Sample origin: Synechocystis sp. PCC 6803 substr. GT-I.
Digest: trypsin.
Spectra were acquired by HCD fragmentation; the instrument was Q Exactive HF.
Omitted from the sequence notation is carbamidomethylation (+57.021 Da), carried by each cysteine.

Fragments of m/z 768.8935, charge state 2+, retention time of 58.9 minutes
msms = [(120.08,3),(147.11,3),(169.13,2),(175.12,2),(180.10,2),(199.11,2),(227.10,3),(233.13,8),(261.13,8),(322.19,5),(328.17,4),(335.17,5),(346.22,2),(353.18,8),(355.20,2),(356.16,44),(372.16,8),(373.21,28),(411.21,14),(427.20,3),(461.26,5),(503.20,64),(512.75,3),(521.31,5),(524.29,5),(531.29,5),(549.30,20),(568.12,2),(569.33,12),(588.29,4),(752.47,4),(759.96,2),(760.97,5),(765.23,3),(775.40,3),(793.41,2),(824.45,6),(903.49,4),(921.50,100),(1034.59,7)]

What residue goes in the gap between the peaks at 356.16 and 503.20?
The distance between the peaks is 147.04, which fits the residue mass of methionine (M) with oxidation, 147.04.

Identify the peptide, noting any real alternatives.
1) (-17.03)-QMLM(+15.99)IPGPTPVPEK | fairly high, 95%

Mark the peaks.
y9 = 921.50, b4 = 503.20, b3 = 356.16, y3 = 373.21, internal PGPTPV = 549.30, y5 = 569.33, internal PGPT = 353.18, internal LM(+15.99) = 261.13, internal LM(+15.99)-CO = 233.13, y10 = 1034.59, y8 = 824.45, y9^2+ = 461.26, a3 = 328.17, y9-H2O = 903.49, y1 = 147.11, internal PE = 227.10, y3-H2O = 355.20, internal PT = 199.11

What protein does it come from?
Soluble hydrogenase 42 kD subunit (sll1559, P74281), residues 5 to 18.